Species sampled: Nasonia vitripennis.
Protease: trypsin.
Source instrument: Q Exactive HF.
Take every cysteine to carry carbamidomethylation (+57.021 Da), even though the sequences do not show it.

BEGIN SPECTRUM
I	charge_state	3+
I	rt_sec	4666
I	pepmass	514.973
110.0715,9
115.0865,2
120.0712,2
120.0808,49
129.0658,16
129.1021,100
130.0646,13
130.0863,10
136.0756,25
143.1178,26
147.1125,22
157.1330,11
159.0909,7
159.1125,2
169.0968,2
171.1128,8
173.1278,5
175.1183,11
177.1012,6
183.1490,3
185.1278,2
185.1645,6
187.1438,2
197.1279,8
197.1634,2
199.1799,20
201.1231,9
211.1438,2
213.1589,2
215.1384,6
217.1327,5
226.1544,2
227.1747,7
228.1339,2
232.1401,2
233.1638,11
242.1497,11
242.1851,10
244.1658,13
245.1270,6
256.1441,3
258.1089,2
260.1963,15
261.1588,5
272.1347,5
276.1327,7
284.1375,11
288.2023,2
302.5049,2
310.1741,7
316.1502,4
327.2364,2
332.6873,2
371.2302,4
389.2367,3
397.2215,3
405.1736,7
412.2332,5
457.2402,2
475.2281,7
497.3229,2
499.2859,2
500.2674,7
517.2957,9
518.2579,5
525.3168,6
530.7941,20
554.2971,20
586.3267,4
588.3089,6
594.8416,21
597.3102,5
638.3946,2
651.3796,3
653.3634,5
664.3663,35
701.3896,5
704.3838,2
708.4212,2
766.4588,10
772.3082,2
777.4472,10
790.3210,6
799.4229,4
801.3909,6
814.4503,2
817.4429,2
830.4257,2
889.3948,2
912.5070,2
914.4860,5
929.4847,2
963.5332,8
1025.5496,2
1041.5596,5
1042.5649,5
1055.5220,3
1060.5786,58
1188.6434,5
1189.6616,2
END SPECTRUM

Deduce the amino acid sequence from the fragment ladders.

The precursor at m/z 514.973, charge 3+, has a neutral mass of 1541.897 Da.

y ladder as read from the C-terminus, with water plus a proton (19.018) as the base:
y1 147.1125: +128.0947 = K
y2 260.1963: +113.0838 = L/I
y3 389.2367: +129.0404 = E
y4 517.2957: +128.0590 = Q
y5 664.3663: +147.0706 = F
y6 777.4472: +113.0809 = L/I
y7 963.5332: +186.0860 = W
y8 1060.5786: +97.0454 = P
Beyond the last y ion, up to the whole peptide (MH+): 482.33 = a gap, not read here

b-ion series, N-terminus onward, starting at 1.007 (a proton):
b 129.0658: +128.0585 = perhaps Q, or A + G (order unknown)
b 242.1497: +113.0839 = L/I
b 766.4588: +524.3091 = a gap, not read here

Across the two ladders, b 242.1497 to the complement of y 1060.5786: 241.18 = perhaps K + L/I (order unknown)

Combined: <gap 128.0585>L<gap 241.18>PWLFQELK. These steps give only the mass of each gap. L = Leu or Ile.

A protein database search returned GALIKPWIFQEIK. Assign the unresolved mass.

GA weighs 128.059, for the gap of 128.0585.
IK weighs 241.179, for the gap of 241.18.
Its calculated mass is 1541.897 Da, and the precursor gives 1541.897.

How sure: almost certain
Peaks accounted for:
* 147.11 = y1
* 260.20 = y2
* 389.24 = y3
* 517.30 = y4
* 664.37 = y5
* 332.69 = y5^2
* 777.45 = y6
* 963.53 = y7
* 1060.58 = y8
* 530.79 = y8^2
* 594.84 = y9^2
* 651.38 = y10^2
* 129.07 = b2
* 242.15 = b3
* 766.46 = b7
* 129.10 = y1-H2O
* 130.09 = y1-NH3
* 242.19 = y2-H2O
* 371.23 = y3-H2O
* 499.29 = y4-H2O
* 500.27 = y4-NH3
* 1042.56 = y8-H2O
* 586.33 = y9-NH3^2
* 233.16 = b5-H2O^2
* 397.22 = internal PWI
* 405.17 = internal FQE
* 412.23 = internal KPW
* 518.26 = internal IFQE
* 525.32 = internal IKPW
* 801.39 = internal PWIFQE
* 120.08 = imm. F
* 159.09 = imm. W